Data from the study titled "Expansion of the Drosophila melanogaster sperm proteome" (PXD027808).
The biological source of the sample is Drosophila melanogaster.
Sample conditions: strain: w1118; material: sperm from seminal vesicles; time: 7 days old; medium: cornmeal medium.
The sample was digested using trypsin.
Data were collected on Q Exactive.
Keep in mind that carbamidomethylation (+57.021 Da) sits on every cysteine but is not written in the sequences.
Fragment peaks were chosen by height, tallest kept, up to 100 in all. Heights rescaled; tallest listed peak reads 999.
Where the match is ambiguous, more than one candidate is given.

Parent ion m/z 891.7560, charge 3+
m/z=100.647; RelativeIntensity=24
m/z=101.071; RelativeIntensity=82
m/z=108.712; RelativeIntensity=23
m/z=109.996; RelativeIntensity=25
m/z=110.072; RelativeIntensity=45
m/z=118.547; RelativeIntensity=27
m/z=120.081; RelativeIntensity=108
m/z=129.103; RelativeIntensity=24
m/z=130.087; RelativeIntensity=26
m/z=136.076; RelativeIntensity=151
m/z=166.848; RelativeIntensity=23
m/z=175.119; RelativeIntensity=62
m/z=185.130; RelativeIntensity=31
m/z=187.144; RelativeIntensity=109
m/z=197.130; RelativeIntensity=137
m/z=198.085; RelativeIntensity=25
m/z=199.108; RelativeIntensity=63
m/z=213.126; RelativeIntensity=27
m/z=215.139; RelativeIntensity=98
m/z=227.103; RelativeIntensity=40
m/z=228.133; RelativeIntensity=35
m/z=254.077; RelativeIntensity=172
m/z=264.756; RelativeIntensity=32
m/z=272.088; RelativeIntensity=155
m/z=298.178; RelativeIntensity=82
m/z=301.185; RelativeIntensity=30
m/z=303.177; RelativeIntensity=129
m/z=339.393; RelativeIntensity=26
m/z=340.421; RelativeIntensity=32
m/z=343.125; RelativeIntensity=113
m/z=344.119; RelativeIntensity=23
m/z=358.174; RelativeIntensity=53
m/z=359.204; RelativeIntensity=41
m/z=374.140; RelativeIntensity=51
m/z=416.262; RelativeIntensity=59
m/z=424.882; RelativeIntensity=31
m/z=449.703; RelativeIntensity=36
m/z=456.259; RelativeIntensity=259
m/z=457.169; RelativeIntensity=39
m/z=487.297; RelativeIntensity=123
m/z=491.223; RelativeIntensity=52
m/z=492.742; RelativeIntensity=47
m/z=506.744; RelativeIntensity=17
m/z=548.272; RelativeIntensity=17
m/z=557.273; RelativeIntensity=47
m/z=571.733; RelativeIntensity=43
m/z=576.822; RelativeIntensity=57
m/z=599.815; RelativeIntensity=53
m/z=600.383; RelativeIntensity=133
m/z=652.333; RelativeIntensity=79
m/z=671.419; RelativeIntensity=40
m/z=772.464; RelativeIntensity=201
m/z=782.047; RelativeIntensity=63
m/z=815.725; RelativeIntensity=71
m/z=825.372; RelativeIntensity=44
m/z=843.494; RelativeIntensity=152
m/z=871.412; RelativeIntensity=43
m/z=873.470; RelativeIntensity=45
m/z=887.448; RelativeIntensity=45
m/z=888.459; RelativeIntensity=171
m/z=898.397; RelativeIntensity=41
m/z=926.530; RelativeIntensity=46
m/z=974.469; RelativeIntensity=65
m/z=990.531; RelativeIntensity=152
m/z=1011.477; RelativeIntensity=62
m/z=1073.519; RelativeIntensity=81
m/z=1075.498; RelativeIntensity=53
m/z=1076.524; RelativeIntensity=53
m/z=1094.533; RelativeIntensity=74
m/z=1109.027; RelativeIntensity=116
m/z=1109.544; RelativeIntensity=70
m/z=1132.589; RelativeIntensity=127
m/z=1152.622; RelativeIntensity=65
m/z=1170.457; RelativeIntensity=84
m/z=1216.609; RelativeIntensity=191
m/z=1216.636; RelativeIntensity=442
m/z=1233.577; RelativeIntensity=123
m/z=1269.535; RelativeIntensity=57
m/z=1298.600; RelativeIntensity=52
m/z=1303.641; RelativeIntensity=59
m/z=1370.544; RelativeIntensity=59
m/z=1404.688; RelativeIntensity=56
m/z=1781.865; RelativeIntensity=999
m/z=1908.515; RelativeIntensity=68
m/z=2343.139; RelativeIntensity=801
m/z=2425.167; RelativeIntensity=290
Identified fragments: y1 +R 175.119; y3 +AG 303.177; y4 +I 416.262; y5 +A 487.297; y6 +L 600.383; y7 +A 671.419; y8 +T 772.464; y9 +A 843.494; y10 +M[Oxidation] 990.531; y12 +PE 1216.636; y13++ +S 652.333; y14 +T 1404.688; y18++ 974.469; y21++ +PAT 1109.027; b2 +[Acetyl]-ND 272.088; b3 +A 343.125; b4 +N 457.169; b10 1170.457; b11 +V 1269.535; y12-H2O++ 599.815; b2-H2O 254.077; internal PEM[Oxidation] 374.140; immonium H 110.072; immonium F 120.081
Call: [Acetyl]-NDANPATHCFVTSPEM[Oxidation]ATALAIAGR
Conf.: 85%
Competing matches: none
Modified residues: acetylation on the N-terminus and oxidation on M16; Chemical formula: C112H177N33O39S2; Monoisotopic mass: 2672.2323 Da; Protein: Aconitate hydratase, mitochondrial (mAcon2, Q8T4D6); Measured neutral mass: 2672.246 Da; Order not fixed by the main ion series: N1-D2, P5-T7, H8-F10, P14-E15, A23-G24